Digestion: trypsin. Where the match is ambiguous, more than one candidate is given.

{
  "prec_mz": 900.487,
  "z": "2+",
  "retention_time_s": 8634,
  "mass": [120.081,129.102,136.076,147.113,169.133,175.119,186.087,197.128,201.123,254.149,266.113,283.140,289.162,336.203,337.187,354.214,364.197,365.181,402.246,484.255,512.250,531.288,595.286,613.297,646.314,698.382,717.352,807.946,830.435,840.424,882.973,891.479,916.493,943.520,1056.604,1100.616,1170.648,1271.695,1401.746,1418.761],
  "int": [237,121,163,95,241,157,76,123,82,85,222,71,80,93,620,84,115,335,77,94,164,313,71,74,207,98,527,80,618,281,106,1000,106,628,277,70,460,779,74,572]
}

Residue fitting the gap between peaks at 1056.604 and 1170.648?
The difference is 114.044, which corresponds to asparagine (N), residue mass 114.043.

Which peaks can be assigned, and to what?
175.119 -> y1 | 289.162 -> y2 | 402.246 -> y3 | 531.288 -> y4 | 646.314 -> y5 | 717.352 -> y6 | 830.435 -> y7 | 943.520 -> y8 | 1056.604 -> y9 | 1170.648 -> y10 | 1271.695 -> y11 | 1418.761 -> y12 | 807.946 -> y14 2+ | 186.087 -> b2 | 283.140 -> b3 | 1401.746 -> y12-NH3 | 266.113 -> b3-NH3 | 364.197 -> b4-H2O | 365.181 -> b4-NH3 | 512.250 -> b5-NH3 | 613.297 -> b6-NH3 | 840.424 -> b8-NH3 | 891.479 -> parent-H2O 2+ | 169.133 -> internal PV-CO | 197.128 -> internal PV | 254.149 -> internal GPV | 120.081 -> imm(F)

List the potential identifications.
QGPVFTNLLLADEINR 0.99

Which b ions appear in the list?
b2 and b3.